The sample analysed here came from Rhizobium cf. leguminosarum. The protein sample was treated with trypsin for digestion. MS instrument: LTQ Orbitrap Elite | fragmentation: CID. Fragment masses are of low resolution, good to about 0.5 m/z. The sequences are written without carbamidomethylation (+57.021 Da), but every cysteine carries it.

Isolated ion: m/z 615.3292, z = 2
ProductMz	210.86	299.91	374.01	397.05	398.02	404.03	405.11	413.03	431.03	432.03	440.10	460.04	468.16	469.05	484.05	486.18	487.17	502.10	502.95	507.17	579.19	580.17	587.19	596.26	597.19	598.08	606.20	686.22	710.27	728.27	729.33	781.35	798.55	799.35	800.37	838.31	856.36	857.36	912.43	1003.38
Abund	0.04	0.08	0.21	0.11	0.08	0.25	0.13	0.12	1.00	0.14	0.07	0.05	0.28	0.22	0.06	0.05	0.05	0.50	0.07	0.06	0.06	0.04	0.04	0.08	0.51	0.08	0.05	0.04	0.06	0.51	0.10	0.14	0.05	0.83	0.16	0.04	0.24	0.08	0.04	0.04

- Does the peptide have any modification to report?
  No modifications to list.

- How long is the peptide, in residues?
  A total of 12 residues.

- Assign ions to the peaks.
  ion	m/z
y3	374.01
y4	431.03
y7	728.27
y8	799.35
y9	912.43
y10^2	507.17
b9	856.36
b10	1003.38
b3-H2O	299.91
b6-H2O	597.19
b8-H2O	781.35
b9-H2O	838.31
a6	587.19
b4-H2O or y4-H2O	413.03
y5 or b5	502.10
prec-H2O^2	606.20
y4 13C	432.03
b6-H2O 13C	598.08
y7 13C	729.33
y8 13C	800.37
b9 13C	857.36

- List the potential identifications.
  DTTLAILAGFAH
Confidence in the match: high

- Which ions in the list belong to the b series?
  b9 and b10.

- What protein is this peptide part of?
  Cobaltochelatase subunit CobS (GGI64_003585, A0A7Z0E032, Rhizobium leguminosarum), residues 68 to 79; it is shared, with other genes numbering 3.